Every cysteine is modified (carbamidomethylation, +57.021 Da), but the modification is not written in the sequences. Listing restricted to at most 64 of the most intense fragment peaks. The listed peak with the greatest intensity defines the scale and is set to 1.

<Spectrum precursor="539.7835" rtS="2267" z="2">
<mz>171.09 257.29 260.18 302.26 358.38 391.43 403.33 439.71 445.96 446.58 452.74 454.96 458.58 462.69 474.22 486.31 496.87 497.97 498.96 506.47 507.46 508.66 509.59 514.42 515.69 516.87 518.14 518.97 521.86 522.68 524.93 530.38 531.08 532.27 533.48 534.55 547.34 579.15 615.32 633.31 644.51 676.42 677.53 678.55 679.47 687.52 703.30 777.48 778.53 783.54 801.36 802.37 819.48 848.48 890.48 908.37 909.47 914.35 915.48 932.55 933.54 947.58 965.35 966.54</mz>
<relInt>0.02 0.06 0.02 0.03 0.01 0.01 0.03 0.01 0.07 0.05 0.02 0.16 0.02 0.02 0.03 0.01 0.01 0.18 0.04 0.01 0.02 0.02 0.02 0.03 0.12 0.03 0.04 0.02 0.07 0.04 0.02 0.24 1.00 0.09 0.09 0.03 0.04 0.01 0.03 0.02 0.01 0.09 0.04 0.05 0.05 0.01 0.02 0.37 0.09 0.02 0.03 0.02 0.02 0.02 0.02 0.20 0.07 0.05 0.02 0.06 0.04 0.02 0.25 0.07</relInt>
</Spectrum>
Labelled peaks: 260.18: y2 +LK, 547.34: y4 +TW, 676.42: y5 +E, 777.48: y6 +T, 908.37: y7 +M, 454.96: y7 2+, 965.35: y8 +G, 302.26: b3 +IGM, 403.33: b4 +T, 932.55: b8, 530.38: y4-NH3, 514.42: b5-H2O, 615.32: b6-H2O, 801.36: b7-H2O, 914.35: b8-H2O, 531.08: p-H2O 2+, 677.53: y5 M+1, 778.53: y6 M+1, 909.47: y7 M+1, 915.48: b8-H2O M+1, 933.54: b8 M+1, 966.54: y8 M+1
Peptide call: IGMTETWLK, almost certain, 99%
Neutral mass: 1077.552 Da

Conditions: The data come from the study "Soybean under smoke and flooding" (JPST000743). Sample conditions: organism: Glycine max. For digestion, trypsin was used. Spectrometer: LTQ Orbitrap. Low-resolution MS/MS; allow 0.5 m/z on fragment masses.